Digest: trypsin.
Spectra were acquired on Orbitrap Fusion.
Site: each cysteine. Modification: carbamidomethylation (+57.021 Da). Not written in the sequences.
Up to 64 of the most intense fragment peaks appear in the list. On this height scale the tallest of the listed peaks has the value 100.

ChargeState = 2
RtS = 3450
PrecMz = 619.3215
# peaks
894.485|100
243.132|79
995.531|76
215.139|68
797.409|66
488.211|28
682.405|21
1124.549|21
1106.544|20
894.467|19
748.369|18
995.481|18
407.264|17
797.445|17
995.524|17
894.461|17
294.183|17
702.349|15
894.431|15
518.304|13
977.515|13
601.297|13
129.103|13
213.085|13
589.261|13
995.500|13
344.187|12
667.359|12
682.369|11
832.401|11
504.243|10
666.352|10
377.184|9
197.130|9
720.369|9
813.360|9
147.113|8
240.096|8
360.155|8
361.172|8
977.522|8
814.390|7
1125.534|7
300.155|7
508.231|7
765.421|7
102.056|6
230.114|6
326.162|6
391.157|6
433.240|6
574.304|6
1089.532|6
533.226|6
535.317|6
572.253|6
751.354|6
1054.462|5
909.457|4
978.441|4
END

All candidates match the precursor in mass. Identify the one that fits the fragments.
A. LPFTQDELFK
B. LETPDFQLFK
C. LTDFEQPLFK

Option B. b and y ion matches: 5 for A, 11 for B and 5 for C.

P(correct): 0.99
Annotation:
243.132  b2
215.139  a2
797.409  y6
488.211  int PDFQ
682.405  y5
1124.549  y9
1106.544  y9-H2O
894.467  y7
748.369  int PDFQLF
407.264  y3
995.524  y8
294.183  y2
518.304  y4-NH3
977.515  y8-H2O
601.297  int PDFQL
129.103  y1-H2O
344.187  b3
504.243  int DFQL
147.113  y1
360.155  int PDF
391.157  int DFQ
535.317  y4